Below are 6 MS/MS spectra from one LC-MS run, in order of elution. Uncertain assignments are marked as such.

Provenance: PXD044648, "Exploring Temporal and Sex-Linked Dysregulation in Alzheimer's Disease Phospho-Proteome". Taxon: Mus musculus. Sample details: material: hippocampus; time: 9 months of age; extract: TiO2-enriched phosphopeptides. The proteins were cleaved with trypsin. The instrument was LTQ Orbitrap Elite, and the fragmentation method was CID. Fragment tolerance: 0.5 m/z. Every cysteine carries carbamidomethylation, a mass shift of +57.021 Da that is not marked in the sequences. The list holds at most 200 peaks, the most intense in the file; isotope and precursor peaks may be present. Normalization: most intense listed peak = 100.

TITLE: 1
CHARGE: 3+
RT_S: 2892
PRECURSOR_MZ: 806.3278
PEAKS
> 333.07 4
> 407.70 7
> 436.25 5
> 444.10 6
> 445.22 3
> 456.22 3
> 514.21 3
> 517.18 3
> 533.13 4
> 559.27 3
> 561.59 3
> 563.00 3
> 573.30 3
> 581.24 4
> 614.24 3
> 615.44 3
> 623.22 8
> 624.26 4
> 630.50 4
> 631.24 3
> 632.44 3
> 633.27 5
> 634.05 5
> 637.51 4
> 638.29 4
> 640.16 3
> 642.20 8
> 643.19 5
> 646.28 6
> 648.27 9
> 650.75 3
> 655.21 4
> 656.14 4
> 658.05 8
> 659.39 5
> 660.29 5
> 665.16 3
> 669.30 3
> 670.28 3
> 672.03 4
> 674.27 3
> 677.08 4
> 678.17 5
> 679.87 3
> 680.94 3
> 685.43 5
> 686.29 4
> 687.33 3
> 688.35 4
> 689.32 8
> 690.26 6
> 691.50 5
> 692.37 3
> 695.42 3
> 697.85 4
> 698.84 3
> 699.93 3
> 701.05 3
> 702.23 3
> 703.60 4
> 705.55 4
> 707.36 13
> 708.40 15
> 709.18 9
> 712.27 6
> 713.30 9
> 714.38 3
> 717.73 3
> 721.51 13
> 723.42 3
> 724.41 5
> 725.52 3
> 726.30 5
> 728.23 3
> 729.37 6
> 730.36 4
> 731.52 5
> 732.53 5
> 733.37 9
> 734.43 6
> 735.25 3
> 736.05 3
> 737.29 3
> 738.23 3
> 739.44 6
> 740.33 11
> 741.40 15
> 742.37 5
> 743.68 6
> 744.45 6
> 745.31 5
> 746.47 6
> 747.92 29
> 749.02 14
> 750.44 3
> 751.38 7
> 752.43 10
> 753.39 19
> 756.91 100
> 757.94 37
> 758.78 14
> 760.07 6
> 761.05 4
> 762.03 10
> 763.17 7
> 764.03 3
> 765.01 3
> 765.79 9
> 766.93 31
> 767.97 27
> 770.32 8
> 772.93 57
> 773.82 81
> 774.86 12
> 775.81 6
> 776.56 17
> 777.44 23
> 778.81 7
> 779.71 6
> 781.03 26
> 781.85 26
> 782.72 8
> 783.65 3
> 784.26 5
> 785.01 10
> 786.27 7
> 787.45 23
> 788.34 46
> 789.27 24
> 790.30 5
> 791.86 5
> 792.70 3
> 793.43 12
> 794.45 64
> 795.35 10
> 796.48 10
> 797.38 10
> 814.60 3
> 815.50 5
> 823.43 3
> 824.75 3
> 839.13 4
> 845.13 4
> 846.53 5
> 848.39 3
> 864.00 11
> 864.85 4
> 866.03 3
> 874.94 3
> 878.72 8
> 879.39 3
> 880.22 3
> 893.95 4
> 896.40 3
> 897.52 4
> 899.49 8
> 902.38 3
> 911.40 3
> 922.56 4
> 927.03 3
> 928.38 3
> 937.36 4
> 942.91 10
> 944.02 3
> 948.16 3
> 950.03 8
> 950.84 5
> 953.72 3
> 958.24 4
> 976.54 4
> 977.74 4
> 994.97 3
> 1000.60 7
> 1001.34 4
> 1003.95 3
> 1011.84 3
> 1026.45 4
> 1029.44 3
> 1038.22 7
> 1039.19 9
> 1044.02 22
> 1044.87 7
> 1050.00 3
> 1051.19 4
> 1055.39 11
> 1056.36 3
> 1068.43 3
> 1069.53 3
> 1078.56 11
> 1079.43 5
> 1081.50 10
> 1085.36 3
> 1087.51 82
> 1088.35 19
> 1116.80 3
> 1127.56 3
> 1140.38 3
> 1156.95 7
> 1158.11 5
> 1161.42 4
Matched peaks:
ion	m/z
y20++	1087.51
precursor-H3PO4+++	773.82
y19++ or b20++	1044.02
b15-H3PO4++	753.39
y12++	721.51
b15-H2O++	793.43
y15++	864.00
y17++	942.91
y6	713.30
y6 isotope	714.38
Candidates:
1) NESSDSALGDS(ph)ESEDTGPDIRR, probability 45%
2) NESSDSALGDSES(ph)EDTGPDIRR, probability 45%
3) NESSDSALGDSESEDT(ph)GPDIRR, probability 5%
Source protein: Folliculin-interacting protein 1 (Fnip1, Q68FD7); Residues: 935-956

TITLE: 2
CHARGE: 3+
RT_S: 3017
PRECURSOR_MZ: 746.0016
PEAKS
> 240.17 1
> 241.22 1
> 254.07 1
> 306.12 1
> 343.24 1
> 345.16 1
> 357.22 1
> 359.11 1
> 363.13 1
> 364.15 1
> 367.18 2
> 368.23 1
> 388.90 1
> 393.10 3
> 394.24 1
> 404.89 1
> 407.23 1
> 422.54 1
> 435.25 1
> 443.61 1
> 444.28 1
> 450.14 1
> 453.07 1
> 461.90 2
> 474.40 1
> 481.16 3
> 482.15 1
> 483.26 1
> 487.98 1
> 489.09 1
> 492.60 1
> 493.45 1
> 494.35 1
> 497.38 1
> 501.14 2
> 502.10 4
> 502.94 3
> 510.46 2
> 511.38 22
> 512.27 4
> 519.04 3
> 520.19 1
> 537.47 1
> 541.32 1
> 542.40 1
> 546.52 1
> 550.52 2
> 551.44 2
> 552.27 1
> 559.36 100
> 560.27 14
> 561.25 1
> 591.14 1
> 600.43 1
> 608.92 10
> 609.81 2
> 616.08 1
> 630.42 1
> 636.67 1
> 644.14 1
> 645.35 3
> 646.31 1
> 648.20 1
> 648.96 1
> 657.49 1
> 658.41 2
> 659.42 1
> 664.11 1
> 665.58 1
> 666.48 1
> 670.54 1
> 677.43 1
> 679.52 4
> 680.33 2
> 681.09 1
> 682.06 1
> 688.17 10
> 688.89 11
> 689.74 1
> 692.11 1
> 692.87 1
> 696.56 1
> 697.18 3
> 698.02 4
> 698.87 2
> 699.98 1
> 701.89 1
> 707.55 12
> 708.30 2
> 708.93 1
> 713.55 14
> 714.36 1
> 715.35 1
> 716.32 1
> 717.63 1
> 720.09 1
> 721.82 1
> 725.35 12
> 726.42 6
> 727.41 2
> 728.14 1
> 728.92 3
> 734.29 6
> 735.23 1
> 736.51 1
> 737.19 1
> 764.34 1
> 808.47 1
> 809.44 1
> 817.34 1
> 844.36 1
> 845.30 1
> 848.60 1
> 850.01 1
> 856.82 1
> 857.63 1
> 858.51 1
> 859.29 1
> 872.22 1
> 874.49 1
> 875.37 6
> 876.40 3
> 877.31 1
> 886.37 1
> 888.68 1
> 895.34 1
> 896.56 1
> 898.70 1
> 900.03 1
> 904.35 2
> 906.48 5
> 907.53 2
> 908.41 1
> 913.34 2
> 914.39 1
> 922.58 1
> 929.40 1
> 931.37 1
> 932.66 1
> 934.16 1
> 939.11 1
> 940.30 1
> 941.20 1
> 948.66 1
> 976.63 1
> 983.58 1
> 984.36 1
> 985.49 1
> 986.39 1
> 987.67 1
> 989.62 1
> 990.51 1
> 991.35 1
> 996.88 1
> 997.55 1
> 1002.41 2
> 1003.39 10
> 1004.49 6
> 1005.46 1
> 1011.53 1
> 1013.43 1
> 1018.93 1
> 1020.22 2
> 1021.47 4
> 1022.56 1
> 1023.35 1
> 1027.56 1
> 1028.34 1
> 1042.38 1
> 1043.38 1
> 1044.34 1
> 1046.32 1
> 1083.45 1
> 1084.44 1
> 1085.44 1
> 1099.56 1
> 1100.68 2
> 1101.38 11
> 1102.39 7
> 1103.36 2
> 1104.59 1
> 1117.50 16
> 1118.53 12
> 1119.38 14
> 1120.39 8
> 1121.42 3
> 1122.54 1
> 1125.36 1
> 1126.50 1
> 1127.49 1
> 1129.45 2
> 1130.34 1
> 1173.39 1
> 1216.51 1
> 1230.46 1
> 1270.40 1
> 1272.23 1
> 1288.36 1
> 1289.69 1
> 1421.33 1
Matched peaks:
ion	m/z
y10++	559.36
b10-H3PO4++	511.38
y10	1117.50
precursor-H3PO4+++	713.55
b10	1119.38
b13-H3PO4++	707.55
y7	725.35
b10-H2O	1101.38
y13++	688.17
y11++ or b11++	608.92
b9-NH3 or y9-NH3	1003.39
b10 isotope	1120.39
b6	734.29
y7 isotope	726.42
b10-H3PO4	1021.47
y7-NH3	708.30
b6 isotope	735.23
b10-H3PO4 isotope	1022.56
Candidates:
1) EKS(ph)PPDQSAVPNT(ph)PPSTPVK, probability 85%
2) EKS(ph)PPDQSAVPNTPPST(ph)PVK, probability 10%
Precursor error: -1.4 ppm; Explained intensity: 52%; Cleavages seen: 4 of 19; Source protein: Alpha-adducin (Add1, Q9QYC0); Residues: 598-617

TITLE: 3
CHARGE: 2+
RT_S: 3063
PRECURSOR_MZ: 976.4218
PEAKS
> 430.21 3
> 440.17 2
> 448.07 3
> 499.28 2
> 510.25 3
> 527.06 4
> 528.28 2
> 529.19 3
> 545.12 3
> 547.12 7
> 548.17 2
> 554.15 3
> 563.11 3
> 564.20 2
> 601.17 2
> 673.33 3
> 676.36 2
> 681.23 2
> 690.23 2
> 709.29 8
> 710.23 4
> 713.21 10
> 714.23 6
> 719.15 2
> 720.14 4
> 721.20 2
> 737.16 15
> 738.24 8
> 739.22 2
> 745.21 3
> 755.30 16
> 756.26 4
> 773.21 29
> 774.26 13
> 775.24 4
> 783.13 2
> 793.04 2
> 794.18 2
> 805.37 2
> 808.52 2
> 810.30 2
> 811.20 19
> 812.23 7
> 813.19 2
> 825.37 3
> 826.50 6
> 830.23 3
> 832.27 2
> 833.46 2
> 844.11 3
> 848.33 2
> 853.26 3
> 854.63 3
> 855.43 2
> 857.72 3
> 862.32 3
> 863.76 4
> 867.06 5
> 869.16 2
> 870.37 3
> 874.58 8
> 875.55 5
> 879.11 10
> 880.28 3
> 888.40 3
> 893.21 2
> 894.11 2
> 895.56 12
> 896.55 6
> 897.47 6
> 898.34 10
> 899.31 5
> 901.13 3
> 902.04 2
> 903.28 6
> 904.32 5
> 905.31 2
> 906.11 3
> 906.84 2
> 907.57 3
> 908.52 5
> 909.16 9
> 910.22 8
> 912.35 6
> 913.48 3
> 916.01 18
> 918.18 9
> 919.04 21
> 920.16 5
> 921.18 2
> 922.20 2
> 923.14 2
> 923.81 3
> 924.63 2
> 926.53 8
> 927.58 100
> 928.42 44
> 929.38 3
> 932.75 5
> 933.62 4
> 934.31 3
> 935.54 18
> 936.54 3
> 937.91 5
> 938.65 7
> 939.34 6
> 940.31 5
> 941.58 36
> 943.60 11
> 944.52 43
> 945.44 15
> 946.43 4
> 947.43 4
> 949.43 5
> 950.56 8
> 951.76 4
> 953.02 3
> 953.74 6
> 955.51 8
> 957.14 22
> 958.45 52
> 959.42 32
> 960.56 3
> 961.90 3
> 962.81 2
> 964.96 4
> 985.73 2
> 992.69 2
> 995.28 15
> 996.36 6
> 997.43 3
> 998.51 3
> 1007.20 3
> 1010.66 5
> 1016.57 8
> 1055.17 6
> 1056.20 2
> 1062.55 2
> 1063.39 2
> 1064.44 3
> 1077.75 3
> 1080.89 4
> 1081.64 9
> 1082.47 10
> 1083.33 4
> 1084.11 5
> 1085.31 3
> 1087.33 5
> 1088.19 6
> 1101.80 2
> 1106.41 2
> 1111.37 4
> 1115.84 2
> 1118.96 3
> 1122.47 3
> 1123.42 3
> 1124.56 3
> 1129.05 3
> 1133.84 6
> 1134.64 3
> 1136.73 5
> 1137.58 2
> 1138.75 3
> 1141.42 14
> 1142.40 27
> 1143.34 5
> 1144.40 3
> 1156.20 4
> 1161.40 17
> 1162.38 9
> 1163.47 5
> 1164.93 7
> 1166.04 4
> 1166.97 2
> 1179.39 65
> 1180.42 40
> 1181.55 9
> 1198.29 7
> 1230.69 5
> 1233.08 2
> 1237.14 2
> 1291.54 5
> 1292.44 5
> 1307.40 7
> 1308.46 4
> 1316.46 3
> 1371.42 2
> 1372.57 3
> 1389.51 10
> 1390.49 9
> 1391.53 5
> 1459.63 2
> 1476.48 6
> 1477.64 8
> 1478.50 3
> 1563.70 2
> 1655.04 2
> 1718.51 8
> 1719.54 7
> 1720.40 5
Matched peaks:
ion	m/z
precursor-H3PO4++	927.58
y11	1179.39
y11 isotope	1180.42
b8	773.21
y7	811.20
y11-H2O	1161.40
b8-H2O	755.30
y9	995.28
b12	1141.42
b8 isotope	774.26
y7-H3PO4	713.21
y8	898.34
y13	1389.51
y10	1082.47
y13 isotope	1390.49
b17	1718.51
y5	547.12
b17 isotope	1719.54
y7 isotope	812.23
b14-H3PO4	1307.40
b10-H2O	939.34
y9 isotope	996.36
y8 isotope	899.31
y12	1292.44
y13-H3PO4	1291.54
b14-H3PO4 isotope	1308.46
y10 isotope	1083.33
b8-H2O isotope	756.26
b6	563.11
b9	870.37
b6-H2O	545.12
a8	745.21
a5	448.07
y5-H2O	529.19
y5 isotope	548.17
Candidates:
1) M(ox)GPSSSPIPSPSPS(ph)PTDSK, probability 85%
2) M(ox)GPSSSPIPSPSPSPTDS(ph)K, probability 5%
Precursor error: +0.4 ppm; Explained intensity: 33%; Cleavages seen: 9 of 18; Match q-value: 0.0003; Source protein: Protein kinase C gamma type (Prkcg, P63318); Residues: 317-335

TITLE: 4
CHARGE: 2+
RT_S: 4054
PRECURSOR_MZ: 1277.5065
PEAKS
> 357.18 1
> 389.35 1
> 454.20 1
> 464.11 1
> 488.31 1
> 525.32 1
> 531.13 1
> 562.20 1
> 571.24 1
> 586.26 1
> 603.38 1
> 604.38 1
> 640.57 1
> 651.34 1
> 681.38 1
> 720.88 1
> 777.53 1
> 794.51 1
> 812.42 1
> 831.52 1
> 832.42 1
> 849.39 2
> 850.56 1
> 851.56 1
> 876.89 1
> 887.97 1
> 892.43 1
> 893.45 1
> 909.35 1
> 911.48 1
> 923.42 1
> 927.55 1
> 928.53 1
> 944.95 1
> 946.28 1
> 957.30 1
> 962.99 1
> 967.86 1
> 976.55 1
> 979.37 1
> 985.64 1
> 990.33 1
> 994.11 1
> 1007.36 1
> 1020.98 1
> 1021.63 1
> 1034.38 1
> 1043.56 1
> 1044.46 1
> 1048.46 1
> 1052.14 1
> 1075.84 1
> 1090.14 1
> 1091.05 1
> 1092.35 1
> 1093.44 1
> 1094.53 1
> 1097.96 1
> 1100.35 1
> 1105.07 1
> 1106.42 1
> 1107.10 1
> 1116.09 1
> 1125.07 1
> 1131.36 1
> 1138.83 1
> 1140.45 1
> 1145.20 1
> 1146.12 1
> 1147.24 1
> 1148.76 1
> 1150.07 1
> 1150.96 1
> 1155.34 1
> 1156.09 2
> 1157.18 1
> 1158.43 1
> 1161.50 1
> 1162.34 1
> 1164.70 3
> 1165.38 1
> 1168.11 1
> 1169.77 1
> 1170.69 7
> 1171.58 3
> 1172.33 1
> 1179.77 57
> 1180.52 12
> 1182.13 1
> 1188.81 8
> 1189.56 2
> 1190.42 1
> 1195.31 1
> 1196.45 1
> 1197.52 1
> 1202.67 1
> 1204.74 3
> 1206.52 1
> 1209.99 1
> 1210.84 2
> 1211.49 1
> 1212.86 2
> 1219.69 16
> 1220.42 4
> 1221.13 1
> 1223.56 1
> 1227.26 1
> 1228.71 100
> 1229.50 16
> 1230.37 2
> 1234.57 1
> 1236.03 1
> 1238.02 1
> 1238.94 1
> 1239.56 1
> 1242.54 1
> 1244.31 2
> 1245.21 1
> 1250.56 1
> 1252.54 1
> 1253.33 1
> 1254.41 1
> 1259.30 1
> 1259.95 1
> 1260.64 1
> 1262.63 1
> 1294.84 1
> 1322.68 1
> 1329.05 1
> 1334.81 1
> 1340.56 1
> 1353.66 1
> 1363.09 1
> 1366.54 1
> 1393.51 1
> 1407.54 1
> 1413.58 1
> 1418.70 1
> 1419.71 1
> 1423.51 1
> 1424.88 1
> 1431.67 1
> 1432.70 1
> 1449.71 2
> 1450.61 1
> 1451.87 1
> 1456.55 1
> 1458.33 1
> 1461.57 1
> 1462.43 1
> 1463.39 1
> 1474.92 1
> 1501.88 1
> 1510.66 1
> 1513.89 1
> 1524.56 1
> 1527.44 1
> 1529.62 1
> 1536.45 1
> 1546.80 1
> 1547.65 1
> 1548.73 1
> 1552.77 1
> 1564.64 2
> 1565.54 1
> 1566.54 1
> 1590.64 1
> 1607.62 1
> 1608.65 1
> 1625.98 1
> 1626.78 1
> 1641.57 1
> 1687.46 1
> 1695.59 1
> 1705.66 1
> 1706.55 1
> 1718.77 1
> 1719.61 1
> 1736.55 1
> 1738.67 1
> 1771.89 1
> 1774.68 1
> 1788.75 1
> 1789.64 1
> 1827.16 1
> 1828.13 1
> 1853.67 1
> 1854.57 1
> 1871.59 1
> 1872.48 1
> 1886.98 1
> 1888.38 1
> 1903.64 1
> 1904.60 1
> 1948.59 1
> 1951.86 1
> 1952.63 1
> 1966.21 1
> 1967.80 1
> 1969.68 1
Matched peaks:
ion	m/z
precursor-H3PO4++	1228.71
b8-H3PO4	892.43
b8-H3PO4 isotope	893.45
Candidates:
1) RES(ph)VVS(ph)GDDRAEEDMDDVLEK, probability 90%
Precursor error: +0.2 ppm; Explained intensity: 31%; Cleavages seen: 0 of 20; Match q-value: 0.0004; Source protein: Microtubule-associated protein 1B (Map1b, P14873); Residues: 987-1007

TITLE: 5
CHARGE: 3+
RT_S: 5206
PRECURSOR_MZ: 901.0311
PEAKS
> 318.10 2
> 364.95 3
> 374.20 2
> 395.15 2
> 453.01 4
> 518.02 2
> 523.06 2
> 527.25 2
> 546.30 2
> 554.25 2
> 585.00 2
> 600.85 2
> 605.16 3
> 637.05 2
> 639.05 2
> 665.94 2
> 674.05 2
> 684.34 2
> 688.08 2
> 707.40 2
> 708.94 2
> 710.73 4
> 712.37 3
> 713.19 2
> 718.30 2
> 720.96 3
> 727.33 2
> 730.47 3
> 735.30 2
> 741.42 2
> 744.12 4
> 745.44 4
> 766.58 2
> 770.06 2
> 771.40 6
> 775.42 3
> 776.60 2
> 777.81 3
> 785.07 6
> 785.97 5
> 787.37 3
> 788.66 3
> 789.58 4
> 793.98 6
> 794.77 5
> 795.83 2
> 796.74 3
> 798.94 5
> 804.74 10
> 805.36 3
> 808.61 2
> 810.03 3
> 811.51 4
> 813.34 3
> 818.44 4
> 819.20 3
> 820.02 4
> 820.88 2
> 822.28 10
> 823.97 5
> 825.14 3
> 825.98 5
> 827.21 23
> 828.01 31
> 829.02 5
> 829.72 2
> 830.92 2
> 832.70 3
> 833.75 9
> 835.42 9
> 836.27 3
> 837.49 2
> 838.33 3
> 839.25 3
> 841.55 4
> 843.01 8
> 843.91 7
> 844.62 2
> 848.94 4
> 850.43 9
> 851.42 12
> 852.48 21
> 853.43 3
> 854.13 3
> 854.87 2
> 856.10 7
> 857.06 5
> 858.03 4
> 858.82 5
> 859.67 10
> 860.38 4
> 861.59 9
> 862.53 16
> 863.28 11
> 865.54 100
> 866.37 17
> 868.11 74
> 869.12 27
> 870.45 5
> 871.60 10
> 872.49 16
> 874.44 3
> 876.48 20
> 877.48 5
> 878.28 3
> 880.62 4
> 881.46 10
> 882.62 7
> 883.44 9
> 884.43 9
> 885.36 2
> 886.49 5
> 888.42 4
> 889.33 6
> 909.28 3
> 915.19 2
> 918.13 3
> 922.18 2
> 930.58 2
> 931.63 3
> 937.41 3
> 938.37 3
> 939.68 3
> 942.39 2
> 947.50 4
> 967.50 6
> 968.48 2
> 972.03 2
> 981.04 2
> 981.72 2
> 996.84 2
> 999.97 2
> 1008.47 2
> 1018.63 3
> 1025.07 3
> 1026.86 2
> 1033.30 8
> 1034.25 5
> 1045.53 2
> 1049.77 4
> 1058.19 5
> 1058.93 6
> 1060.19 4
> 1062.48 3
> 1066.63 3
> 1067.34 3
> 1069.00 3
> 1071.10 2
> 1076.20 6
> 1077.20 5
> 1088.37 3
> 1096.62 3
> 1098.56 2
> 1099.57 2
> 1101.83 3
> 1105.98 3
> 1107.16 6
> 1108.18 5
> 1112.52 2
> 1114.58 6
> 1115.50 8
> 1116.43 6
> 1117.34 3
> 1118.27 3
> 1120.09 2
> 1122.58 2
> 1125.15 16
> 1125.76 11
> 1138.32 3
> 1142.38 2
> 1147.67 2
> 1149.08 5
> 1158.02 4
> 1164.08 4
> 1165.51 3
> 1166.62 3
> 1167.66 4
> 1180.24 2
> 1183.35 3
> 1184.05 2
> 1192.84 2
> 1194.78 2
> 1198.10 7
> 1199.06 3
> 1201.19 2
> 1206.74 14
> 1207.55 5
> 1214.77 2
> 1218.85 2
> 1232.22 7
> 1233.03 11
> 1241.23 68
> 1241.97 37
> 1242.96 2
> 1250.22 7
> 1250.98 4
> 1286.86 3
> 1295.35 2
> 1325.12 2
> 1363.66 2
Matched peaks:
ion	m/z
precursor-H3PO4+++	868.11
b22-H2O++	1241.23
b20++	1125.15
b21++	1206.74
y8	850.43
y10	1114.58
y9	947.50
Candidates:
1) DKEETEGNES(ph)SEATS(ph)PVNAIYSLA, probability 35%
2) DKEETEGNESS(ph)EATS(ph)PVNAIYSLA, probability 30%
3) DKEET(ph)EGNESSEATS(ph)PVNAIYSLA, probability 20%
Source protein: Neurofascin (Nfasc, Q810U3); Residues: 1217-1240

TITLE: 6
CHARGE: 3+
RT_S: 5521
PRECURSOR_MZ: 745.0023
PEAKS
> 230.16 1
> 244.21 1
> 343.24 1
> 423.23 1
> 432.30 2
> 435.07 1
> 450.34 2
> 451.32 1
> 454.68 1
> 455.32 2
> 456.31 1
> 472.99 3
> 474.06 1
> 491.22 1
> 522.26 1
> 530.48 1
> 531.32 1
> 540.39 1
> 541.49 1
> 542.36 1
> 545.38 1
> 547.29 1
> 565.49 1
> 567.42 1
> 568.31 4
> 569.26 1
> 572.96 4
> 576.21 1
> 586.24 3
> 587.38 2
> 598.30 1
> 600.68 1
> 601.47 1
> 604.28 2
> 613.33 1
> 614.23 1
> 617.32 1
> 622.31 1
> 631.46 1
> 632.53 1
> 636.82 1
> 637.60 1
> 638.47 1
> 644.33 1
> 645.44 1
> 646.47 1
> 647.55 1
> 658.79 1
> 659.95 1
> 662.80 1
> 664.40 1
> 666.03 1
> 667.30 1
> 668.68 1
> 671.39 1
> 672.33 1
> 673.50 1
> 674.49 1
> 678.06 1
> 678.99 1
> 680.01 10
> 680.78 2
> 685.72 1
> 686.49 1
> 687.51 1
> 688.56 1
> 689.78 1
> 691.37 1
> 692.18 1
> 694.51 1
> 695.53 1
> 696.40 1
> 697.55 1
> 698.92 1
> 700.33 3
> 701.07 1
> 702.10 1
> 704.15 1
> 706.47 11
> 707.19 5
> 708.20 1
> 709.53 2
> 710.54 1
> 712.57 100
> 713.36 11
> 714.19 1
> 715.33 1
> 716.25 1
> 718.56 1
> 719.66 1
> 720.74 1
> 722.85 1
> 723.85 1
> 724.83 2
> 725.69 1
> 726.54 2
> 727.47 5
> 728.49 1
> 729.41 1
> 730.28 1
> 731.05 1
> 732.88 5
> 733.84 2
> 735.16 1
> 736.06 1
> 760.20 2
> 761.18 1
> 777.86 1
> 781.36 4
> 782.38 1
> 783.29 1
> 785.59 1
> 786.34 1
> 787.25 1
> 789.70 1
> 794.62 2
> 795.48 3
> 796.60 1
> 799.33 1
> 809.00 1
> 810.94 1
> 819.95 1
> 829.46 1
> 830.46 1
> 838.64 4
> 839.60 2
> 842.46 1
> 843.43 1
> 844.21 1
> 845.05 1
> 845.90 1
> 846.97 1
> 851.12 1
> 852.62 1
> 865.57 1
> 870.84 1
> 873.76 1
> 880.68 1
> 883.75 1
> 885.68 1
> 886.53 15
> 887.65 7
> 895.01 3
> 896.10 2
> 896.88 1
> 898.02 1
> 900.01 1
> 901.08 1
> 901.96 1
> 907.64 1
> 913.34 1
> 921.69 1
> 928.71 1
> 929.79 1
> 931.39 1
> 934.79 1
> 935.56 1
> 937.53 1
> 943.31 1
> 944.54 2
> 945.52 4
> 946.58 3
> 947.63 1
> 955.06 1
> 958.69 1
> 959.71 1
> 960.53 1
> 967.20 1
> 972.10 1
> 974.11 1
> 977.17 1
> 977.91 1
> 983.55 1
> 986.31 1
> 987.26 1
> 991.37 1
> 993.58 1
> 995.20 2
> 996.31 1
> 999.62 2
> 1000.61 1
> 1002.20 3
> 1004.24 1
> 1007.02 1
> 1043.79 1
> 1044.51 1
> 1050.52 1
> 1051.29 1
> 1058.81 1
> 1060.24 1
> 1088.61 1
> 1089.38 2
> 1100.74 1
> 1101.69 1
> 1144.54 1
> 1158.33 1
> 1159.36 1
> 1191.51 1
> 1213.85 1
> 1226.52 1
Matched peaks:
ion	m/z
precursor-H3PO4+++	712.57
y10++	572.96
y7	781.36
b13++	795.48
y13-H2O++	700.33
y8++	472.99
b4-H3PO4	450.34
y8	944.54
y7 isotope	782.38
b4-H3PO4 isotope	451.32
Candidates:
1) (pyro)-QRS(ph)LS(ph)TSGESLYHVLGLDK, probability 65%
2) (pyro)-QRS(ph)LSTS(ph)GESLYHVLGLDK, probability 20%
3) (pyro)-QRS(ph)LST(ph)SGESLYHVLGLDK, probability 5%
Source protein: DnaJ homolog subfamily C member 5 (Dnajc5, P60904); Residues: 6-24